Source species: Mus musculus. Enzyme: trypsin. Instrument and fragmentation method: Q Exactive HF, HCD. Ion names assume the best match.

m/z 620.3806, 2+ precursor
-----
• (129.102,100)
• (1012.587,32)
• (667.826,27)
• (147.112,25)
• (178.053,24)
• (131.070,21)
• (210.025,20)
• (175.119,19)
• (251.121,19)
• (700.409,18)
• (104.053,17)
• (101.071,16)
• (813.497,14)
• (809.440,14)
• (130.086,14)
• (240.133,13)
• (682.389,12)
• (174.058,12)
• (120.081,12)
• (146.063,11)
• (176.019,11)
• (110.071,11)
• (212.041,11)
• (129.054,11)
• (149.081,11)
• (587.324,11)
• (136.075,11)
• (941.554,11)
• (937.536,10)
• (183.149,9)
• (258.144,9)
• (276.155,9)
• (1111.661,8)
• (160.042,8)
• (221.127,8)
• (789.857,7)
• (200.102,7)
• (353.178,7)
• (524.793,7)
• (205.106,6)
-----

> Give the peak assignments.
175.12 [y1] | 587.32 [y5] | 700.41 [y6] | 813.50 [y7] | 941.55 [y8] | 1012.59 [y9] | 1111.66 [y10] | 101.07 [imm Q]

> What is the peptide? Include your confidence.
- KVAQILLNGQR (secure)

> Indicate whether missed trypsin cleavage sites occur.
Uncut after K1; total 1.

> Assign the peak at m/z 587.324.
The m/z 587.324 peak is y5, meaning the last 5 residues (LNGQR), charge 1+.